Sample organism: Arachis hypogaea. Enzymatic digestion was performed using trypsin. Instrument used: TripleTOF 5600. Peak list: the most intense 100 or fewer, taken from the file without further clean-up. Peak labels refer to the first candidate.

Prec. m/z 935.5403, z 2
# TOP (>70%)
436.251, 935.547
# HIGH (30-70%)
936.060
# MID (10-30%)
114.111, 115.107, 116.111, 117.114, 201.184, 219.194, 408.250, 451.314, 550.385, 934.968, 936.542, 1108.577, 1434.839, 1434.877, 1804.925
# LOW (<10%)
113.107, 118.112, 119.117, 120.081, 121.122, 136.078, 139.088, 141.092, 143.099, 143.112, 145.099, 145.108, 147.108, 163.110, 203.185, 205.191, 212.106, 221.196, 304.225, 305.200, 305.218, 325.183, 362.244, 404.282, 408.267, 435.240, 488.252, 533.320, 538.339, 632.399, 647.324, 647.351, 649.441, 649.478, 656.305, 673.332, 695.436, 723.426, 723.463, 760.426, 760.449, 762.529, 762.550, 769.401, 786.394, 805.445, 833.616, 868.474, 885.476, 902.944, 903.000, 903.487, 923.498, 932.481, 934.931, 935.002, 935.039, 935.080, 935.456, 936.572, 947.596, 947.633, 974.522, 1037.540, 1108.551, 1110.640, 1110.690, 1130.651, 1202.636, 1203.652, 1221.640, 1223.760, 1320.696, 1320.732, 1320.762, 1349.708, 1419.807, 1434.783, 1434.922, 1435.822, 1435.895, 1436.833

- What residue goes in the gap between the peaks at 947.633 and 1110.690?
  gap=163.057; residue=tyrosine (Y); residue mass=163.063

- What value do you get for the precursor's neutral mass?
  It comes to 1869.066 Da, via (m/z − 1.00728) × 2.

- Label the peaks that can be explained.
  tag reporter = 113.107, tag reporter = 114.111, tag reporter = 115.107, tag reporter = 116.111, tag reporter = 117.114, tag reporter = 118.112, tag reporter = 119.117, tag reporter = 121.122, Y immonium = 136.078, PN internal = 212.106, whole tag = 305.218, PNI internal = 325.183, a1 = 408.250, b1 = 436.251, y1 = 451.314, PNIY internal = 488.252, b2 = 533.320, y2 = 550.385, b3 = 647.351, y3 = 649.441, PNIYNA internal = 673.332, b4 = 760.426, y4 = 762.529, b5 = 923.498, parent²⁺ = 935.547, parent²⁺ 13C = 936.060, parent²⁺ 13C2 = 936.572, y6 = 947.633, b6 = 1037.540, b7 = 1108.577, y7 = 1110.690, b8 = 1221.640, y8 = 1223.760, b9 = 1320.732, y9-NH3 = 1320.762, b10 = 1419.807, y10 = 1434.877, y10 13C = 1435.895

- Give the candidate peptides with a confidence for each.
  [iTRAQ8plex]-MPNIYNALVVK[iTRAQ8plex]
Estimated probability: 99%